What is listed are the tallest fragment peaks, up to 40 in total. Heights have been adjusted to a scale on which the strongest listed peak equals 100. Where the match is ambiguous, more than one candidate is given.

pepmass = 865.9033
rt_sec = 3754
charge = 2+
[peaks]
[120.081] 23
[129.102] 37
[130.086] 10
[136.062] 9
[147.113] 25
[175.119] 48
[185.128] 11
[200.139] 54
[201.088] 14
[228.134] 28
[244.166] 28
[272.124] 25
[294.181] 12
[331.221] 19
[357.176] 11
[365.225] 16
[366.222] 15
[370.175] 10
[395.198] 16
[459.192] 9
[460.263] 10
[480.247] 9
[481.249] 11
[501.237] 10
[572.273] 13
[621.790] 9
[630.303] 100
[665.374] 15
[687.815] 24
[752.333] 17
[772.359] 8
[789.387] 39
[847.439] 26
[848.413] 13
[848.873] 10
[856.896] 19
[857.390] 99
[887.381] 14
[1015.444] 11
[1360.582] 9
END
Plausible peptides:
1. NIEDNLQDAEEERR: 0.99
PTMs: none; Formula: C68H111N23O30; Calculated monoisotopic mass: 1729.7867 Da; Matched intensity: 61%; Cleavages seen: 7 of 13; Protein: Rootletin-like coiled-coil domain-containing protein (lfi-1, A0A5E4LWV7); Location: 1788-1801
Fragment annotation: {"y1": 175.119, "a2": 200.139, "int AE": 201.088, "b2": 228.134, "y2": 331.221, "b3": 357.176, "y3": 460.263, "y4-NH3": 572.273, "y10-NH3^2": 621.790, "y10^2": 630.303, "y11^2": 687.815, "y12^2": 752.333, "y6-NH3": 772.359, "y6": 789.387, "precursor-H2O^2": 856.896, "precursor-NH3^2": 857.390, "y7-NH3": 887.381, "y8-NH3": 1015.444}

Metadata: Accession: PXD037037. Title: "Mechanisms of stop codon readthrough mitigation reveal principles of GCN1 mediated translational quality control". The study's record names Caenorhabditis elegans and Homo sapiens. Proteins were digested with trypsin. Acquisition: HCD on Q Exactive HF.